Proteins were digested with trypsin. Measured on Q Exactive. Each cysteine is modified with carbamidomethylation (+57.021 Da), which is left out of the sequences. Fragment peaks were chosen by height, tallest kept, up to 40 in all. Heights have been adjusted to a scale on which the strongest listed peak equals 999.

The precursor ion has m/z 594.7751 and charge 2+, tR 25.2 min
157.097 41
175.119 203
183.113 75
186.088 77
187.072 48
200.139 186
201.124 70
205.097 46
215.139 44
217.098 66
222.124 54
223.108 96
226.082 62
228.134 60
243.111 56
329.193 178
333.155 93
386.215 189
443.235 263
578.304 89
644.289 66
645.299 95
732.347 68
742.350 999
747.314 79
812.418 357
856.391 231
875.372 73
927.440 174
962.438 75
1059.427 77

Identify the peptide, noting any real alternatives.
FGQNPSDNPGR
Estimated confidence: 0.99

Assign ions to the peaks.
* 175.119 = y1
* 186.088 = int(GQ)
* 205.097 = b2
* 243.111 = int(QN)
* 329.193 = y3
* 333.155 = b3
* 443.235 = y4
* 645.299 = y6
* 742.350 = y7
* 856.391 = y8

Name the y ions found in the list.
y1, y3, y4, y6, y7 and y8.

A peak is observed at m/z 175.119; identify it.
The peak at m/z 175.119 is y1: the last residue (R), charge 1+.

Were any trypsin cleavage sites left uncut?
Missed cleavages: none.

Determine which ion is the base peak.
That peak, m/z 742.350, is y7: the last 7 residues (PSDNPGR), charge 1+.